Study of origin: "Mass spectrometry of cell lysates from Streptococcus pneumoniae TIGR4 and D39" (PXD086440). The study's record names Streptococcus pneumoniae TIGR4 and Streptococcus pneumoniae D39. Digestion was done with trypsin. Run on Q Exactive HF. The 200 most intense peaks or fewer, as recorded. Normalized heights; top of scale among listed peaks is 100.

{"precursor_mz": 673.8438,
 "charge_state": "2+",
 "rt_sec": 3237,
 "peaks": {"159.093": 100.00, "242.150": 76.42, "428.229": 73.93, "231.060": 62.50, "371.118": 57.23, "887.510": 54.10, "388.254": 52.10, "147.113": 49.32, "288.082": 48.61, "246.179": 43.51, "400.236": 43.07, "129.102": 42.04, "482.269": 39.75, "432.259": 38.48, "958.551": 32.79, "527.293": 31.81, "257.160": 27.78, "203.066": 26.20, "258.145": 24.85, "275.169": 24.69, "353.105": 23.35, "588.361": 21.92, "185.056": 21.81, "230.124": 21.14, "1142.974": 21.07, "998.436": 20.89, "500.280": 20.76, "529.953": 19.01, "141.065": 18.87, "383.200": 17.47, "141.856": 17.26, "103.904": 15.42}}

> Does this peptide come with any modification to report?
No modification to report.

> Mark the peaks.
y1-H2O 129.102
y1 147.113
a2 203.066
b2 231.060
y2-H2O 257.160
y2-NH3 258.145
y2 275.169
b3 288.082
b4-H2O 371.118
y3 388.254
y5 588.361
y8 887.510
y9 958.551

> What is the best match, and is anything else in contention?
{"DDGTAGELTVIQK": "99%"}